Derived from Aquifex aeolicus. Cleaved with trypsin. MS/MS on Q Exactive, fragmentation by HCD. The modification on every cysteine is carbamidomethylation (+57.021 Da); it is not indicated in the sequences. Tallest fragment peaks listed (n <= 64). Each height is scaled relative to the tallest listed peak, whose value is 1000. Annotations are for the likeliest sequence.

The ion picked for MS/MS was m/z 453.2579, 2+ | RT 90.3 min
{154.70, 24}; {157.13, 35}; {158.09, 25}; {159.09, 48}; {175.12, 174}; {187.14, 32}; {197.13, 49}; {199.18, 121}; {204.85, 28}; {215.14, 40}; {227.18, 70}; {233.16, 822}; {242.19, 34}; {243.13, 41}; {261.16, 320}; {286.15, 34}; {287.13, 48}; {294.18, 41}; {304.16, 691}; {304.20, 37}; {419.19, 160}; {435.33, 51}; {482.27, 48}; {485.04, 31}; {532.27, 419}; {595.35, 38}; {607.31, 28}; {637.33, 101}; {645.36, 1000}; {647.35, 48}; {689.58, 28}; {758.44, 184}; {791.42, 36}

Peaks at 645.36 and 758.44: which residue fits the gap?
Delta = 113.08; match: leucine or isoleucine (L/I) (residue mass 113.08).

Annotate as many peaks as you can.
175.12 y1+, 304.16 y2+, 419.19 y3+, 532.27 y4+, 645.36 y5+, 758.44 y6+, 261.16 b2+, 158.09 y1-NH3+, 286.15 y2-H2O+, 287.13 y2-NH3+, 233.16 a2+, 199.18 internal LI-CO, 227.18 internal LI

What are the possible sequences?
FLIIDER - high, 99%

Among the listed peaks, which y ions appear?
y1, y2, y3, y4, y5 and y6.

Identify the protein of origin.
PLD phosphodiesterase domain-containing protein (aq_1852, O67704), residues 89 to 95.

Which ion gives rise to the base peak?
m/z 645.36: y5+, the last 5 residues (IIDER), charge 1+.